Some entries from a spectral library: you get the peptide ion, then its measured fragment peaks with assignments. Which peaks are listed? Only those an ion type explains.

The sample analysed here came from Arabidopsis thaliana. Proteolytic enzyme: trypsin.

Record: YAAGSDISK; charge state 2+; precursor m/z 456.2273
147.112 6 y(1)
207.112 55 a(2)
234.144 22 y(2)
235.107 28 b(2)
331.125 8 int AGSD
606.308 23 y(6)
677.343 100 y(7)
748.382 39 y(8)
How sure: confident

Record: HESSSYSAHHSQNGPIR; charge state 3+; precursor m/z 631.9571
175.119 16 y(1)
225.099 3 int HS
239.114 26 a(2)
249.098 17 b(2)-H2O
267.109 50 b(2)
354.141 3 b(3)
442.278 6 y(4)
445.735 5 y(8)-H2O²⁺
454.740 19 y(8)²⁺
493.700 4 b(9)²⁺
523.267 14 y(9)²⁺
556.324 4 y(5)
558.788 4 y(10)²⁺
562.227 3 b(10)²⁺
602.300 6 y(11)²⁺
626.290 12 p-NH3³⁺
684.379 6 y(6)
691.272 4 b(6)
727.352 3 y(13)²⁺
771.409 100 y(7)
805.880 5 y(15)-NH3²⁺
814.383 81 y(15)²⁺
831.332 11 b(8)-H2O
849.337 17 b(8)
878.904 31 y(16)²⁺
908.471 75 y(8)
986.393 25 b(9)
1045.532 20 y(9)
1203.586 5 y(11)
How sure: confident

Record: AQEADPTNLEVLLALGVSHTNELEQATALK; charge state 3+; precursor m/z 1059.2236
183.076 10 b(2)-NH3
200.103 25 b(2)
258.107 1 int QE
298.103 3 int EAD-H2O
312.118 7 b(3)-NH3
313.149 2 int PTN
316.112 4 int EAD
329.145 18 b(3)
331.234 3 y(3)
383.156 2 b(4)-NH3
400.181 5 b(4)
432.282 3 y(4)
444.174 1 int QEAD
498.185 3 b(5)-NH3
515.207 11 b(5)
555.275 4 int PTNLE
631.377 2 y(6)
677.849 2 y(12)²⁺
721.373 2 y(13)²⁺
760.415 2 y(7)
799.403 3 y(15)²⁺
855.952 1 y(16)²⁺
882.470 3 y(17)-H2O²⁺
891.466 4 y(17)²⁺
940.438 1 b(9)
948.015 6 y(18)²⁺
1004.553 8 y(19)²⁺
1054.089 6 y(20)²⁺
1118.608 18 y(21)²⁺
1217.634 6 y(11)
1232.169 11 y(23)²⁺
1322.219 10 y(25)-H2O²⁺
1331.223 100 y(25)²⁺
1354.696 4 y(12)
1388.738 34 y(26)²⁺
1424.251 26 y(27)²⁺
1441.731 15 y(13)
1488.778 27 y(28)²⁺
1540.791 3 y(14)
1597.818 22 y(15)
1710.902 11 y(16)
1781.925 13 y(17)
1895.017 8 y(18)
2008.101 4 y(19)
How sure: confident